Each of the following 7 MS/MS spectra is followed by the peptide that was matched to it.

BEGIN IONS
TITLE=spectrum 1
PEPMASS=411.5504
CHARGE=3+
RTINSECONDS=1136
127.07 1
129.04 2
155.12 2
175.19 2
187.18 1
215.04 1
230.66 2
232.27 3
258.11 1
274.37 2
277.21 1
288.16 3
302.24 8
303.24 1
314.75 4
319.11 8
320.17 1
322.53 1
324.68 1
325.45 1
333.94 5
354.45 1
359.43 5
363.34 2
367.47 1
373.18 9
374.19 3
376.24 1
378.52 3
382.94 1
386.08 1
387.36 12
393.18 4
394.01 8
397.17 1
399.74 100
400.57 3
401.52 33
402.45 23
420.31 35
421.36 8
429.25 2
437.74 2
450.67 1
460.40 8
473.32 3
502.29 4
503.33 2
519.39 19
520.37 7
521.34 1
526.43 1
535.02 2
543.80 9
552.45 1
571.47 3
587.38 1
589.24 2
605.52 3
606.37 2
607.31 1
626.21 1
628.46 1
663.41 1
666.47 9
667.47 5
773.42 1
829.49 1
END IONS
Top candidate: KWASNGETALR (highly likely, 90%)
Mods: none
Theoretical neutral mass: 1231.6309 Da
Peak identities: b7++ = 387.36, y10-H2O++ = 543.80, y4 = 460.40, y3 = 359.43, y2 = 288.16, y5 = 589.24, y1 = 175.19

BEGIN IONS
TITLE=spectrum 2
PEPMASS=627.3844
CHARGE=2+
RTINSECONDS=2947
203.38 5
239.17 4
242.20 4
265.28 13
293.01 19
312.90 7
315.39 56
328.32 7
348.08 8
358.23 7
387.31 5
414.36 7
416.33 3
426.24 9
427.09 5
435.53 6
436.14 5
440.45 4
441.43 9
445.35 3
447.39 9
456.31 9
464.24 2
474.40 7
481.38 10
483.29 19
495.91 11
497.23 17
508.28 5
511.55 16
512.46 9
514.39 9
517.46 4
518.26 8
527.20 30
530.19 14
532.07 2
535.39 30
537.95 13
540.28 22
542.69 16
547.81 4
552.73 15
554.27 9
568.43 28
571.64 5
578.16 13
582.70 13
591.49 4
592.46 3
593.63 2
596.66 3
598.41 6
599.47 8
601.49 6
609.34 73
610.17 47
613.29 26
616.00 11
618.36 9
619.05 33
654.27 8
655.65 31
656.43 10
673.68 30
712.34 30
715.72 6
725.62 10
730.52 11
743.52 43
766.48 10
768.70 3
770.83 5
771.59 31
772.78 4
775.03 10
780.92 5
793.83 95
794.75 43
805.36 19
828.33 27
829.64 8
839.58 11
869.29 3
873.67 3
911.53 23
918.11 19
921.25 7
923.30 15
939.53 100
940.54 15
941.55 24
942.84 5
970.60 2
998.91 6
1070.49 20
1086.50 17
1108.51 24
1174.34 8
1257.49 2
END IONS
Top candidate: LAQLGFLPVPAK (almost certain, 99%)
Mods: none
Theoretical neutral mass: 1252.7543 Da
Peak identities: b9 = 939.53, y3 = 315.39, b7 = 743.52, y7 = 771.59, y10++ = 535.39, y8 = 828.33, b6-NH3 = 613.29, y9 = 941.55, b5 = 483.29, y5 = 511.55, b9 iso1 = 940.54, b4 = 426.24, precursor-H2O++ = 618.36, y4 = 414.36, y7 iso1 = 772.78

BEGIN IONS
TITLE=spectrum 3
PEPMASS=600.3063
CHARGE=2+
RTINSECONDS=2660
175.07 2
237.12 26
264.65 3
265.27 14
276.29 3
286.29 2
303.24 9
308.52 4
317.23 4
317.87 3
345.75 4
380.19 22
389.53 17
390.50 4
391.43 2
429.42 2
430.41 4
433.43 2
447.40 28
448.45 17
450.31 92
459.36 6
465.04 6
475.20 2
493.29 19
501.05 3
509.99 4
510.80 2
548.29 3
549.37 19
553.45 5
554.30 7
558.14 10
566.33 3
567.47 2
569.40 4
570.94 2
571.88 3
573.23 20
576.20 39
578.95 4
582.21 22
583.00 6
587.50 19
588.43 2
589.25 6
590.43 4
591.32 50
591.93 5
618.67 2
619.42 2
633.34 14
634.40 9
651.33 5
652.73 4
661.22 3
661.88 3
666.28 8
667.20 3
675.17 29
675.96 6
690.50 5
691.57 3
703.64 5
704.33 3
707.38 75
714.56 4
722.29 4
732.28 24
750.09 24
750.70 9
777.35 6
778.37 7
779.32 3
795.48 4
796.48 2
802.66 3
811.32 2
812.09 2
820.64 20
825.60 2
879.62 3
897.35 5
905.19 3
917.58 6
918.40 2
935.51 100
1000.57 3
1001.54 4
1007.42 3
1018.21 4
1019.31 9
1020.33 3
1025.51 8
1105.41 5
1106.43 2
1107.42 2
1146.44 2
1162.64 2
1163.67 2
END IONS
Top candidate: TYDLTGVFQR (almost certain, 99%)
Mods: none
Theoretical neutral mass: 1198.5982 Da
Peak identities: y8 = 935.51, y3 = 450.31, y6 = 707.38, precursor-H2O++ = 591.32, a2 = 237.12, b3 = 380.19, y7 = 820.64, y4 = 549.37, b4 = 493.29, b2 = 265.27, b6-H2O = 633.34, y2 = 303.24, b9 = 1025.51, y8-H2O = 917.58, b6 = 651.33, a5 = 566.33, b4-H2O = 475.20, y8-H2O iso1 = 918.40, y2-NH3 = 286.29

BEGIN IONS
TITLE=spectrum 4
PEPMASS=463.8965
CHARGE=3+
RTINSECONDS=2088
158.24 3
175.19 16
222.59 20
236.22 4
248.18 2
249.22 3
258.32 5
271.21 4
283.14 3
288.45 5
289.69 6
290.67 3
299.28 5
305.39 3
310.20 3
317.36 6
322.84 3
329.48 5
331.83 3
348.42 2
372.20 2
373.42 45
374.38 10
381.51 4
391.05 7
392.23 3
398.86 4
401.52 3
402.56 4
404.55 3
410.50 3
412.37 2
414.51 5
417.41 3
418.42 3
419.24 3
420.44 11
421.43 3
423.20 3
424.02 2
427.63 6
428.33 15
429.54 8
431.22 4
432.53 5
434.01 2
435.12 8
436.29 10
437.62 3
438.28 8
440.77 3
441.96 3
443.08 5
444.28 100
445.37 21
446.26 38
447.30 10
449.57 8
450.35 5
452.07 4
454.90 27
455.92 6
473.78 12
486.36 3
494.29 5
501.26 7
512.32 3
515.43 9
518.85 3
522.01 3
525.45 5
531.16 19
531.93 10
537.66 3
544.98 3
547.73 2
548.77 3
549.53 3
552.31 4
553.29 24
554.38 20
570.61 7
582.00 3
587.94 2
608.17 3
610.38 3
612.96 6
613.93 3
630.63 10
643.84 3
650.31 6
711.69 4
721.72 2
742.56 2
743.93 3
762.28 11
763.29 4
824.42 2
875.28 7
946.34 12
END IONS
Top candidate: ANADLYNLAPGDR (highly likely, 95%)
Mods: none
Theoretical neutral mass: 1388.6684 Da
Peak identities: y4 = 444.28, y4 iso1 = 445.37, y4++ = 222.59, y1 = 175.19, b9 = 946.34, b9++ = 473.78, b7 = 762.28, y5 = 515.43, b8++ = 438.28, b7 iso1 = 763.29, b4 = 372.20, y7 = 742.56

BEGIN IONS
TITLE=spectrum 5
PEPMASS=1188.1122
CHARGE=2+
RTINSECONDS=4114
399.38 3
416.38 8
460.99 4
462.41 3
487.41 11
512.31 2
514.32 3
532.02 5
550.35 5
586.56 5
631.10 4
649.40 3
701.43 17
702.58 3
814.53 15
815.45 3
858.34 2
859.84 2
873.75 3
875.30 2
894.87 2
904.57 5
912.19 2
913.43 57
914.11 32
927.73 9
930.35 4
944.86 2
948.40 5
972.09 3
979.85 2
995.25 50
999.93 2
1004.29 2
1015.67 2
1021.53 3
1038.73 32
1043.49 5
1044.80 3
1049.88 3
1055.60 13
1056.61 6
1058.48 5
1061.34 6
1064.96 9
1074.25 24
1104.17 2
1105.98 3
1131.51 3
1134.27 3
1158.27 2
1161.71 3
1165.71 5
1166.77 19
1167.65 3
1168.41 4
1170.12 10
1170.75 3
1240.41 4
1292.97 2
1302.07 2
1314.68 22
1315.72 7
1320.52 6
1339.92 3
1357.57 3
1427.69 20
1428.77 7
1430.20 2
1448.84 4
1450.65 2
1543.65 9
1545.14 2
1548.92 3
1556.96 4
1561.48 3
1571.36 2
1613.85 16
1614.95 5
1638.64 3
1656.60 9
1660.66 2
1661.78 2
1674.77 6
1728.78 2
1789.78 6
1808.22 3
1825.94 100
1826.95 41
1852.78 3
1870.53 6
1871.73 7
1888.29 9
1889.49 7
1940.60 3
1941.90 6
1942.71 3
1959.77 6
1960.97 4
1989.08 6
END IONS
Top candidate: EVASYPDGELMQQILDVAGVLK (almost certain, 99%)
Mods: none
Theoretical neutral mass: 2374.2090 Da
Peak identities: y17 = 1825.94, y17++ = 913.43, y18++ = 995.25, y17 iso1 = 1826.95, y19++ = 1038.73, y20++ = 1074.25, y12 = 1314.68, y13 = 1427.69, y11-NH3 = 1166.77, y7 = 701.43, y15 = 1613.85, y8 = 814.53, y10 = 1055.60, y5 = 487.41, y9 = 927.73, y20-H2O++ = 1064.96, b14-H2O = 1543.65, y4 = 416.38, y13 iso1 = 1428.77, y12 iso1 = 1315.72, b16 = 1789.78, b15 = 1674.77, y10 iso1 = 1056.61, y18 = 1989.08, b18-H2O = 1941.90, b12 = 1320.52, b10-H2O = 1043.49, y11-H2O = 1165.71, y15 iso1 = 1614.95, b9 = 948.40, b5 = 550.35, b9-H2O = 930.35, y14 = 1556.96, y11-NH3 iso1 = 1167.65, y7 iso1 = 702.58, y8 iso1 = 815.45, b18-H2O iso1 = 1942.71

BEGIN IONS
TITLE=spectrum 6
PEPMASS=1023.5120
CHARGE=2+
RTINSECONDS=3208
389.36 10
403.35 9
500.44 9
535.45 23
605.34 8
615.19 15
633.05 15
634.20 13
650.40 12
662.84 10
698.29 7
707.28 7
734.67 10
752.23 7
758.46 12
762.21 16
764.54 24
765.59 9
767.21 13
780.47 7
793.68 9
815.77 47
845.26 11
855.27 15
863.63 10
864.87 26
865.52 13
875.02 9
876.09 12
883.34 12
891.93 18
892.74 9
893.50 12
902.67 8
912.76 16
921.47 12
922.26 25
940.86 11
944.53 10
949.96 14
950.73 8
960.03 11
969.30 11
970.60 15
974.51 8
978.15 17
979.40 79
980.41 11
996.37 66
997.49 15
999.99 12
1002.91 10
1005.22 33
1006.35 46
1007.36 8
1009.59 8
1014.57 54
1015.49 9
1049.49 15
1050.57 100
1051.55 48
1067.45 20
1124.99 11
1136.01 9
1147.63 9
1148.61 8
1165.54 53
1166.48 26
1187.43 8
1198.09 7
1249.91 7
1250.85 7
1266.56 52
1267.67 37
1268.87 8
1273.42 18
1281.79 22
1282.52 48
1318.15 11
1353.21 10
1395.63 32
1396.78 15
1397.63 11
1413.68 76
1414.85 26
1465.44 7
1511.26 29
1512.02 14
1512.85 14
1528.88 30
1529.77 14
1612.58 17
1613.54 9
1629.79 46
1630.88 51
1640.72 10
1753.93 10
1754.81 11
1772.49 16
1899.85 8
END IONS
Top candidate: FGLVTDFTDASQNDFLKK (almost certain, 99%)
Mods: none
Theoretical neutral mass: 2045.0106 Da
Peak identities: y9 = 1050.57, y8 = 979.40, y12 = 1413.68, b9 = 996.37, precursor-H2O++ = 1014.57, y10 = 1165.54, y11 = 1266.56, y14 iso1 = 1630.88, b12 = 1282.52, y9 iso1 = 1051.55, y14++ = 815.77, y14 = 1629.79, y11 iso1 = 1267.67, y13 = 1528.88, y15++ = 864.87, y12 iso1 = 1414.85, y10 iso1 = 1166.48, y6 = 764.54, y4 = 535.45, b10 = 1067.45, b7-H2O = 762.21, b9 iso1 = 997.49, b6-H2O = 615.19, b10-H2O = 1049.49, y13 iso1 = 1529.77, y17++ = 949.96, y16++ = 921.47, y5 = 650.40, y8 iso1 = 980.41, b15-H2O = 1640.72, a4 = 389.36, y10-H2O = 1147.63, y6 iso1 = 765.59, b17 = 1899.85, y10-H2O iso1 = 1148.61, a6 = 605.34, y12-H2O++ = 698.29, y12++ = 707.28, b7 = 780.47, a7 = 752.23

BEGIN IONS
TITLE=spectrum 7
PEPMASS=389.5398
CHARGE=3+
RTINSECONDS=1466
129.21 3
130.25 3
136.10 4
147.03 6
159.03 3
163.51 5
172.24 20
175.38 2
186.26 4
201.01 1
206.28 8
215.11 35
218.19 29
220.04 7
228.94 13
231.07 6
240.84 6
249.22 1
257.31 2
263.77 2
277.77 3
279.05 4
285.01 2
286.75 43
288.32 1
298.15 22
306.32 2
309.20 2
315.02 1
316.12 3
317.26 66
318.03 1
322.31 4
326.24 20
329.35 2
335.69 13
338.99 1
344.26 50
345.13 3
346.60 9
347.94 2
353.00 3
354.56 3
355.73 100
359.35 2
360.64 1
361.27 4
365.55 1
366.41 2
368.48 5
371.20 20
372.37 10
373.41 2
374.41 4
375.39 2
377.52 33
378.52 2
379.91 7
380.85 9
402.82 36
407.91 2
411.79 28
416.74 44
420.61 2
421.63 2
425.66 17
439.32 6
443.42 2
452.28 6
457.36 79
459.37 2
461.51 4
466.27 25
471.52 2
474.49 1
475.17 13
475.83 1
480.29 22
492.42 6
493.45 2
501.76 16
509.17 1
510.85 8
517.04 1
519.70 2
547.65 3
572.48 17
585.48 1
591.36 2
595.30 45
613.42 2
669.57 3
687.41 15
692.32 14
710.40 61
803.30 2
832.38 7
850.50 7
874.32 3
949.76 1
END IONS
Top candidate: KGASIDDYVAK (almost certain, 99%)
Mods: none
Theoretical neutral mass: 1165.5979 Da
From protein: Inhibitor I9 domain-containing protein (HYQ45_007083, A0A8I2ZPN5)
Residues: 29-39
Protein's organism: Verticillium longisporum
Peak identities: y6++ = 355.73, b5 = 457.36, y3 = 317.26, y6 = 710.40, b4 or b7++ = 344.26, y5 = 595.30, b8-H2O++ = 416.74, b6++ = 286.75, y2 = 218.19, b9-H2O++ = 466.27, y4 = 480.29, y5++ = 298.15, b4-H2O = 326.24, b6 = 572.48, b8++ = 425.66, b10-H2O++ = 501.76, b7 = 687.41, b9++ = 475.17, b8 = 850.50, b5-H2O = 439.32, immonium Y = 136.10, b2 = 186.26

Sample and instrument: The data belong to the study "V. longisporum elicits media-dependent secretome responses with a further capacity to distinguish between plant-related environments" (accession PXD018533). organism=Verticillium longisporum. The study compares the secreted proteins (exoproteome) of the vascular plant pathogen Verticillium longisporum grown in different media, including non-plant media, pectin-rich simulated xylem medium and xylem sap extracted from Brassica napus. Pre-grown mycelium was shifted into each medium for four days, and supernatant proteins were analysed by gel-based label-free LC-MS/MS. Supernatant proteins precipitated with TCA/acetone, separated by 12% SDS-PAGE, lanes cut into ten slices, in-gel trypsin digestion; C18 PepMap nano-LC with LTQ Velos Pro MS/MS; Proteome Discoverer Sequest/Mascot search, spectral counting. Recorded for this sample: strain: Vl43; material: culture supernatant (exoproteome); medium: simulated xylem medium; time: 4 days in test medium after 4 days pre-culture. Enzyme used for proteolysis: trypsin. Which instrument and fragmentation? LTQ Orbitrap Velos and CID. Fragments were measured at unit resolution, so match them within 0.5 m/z.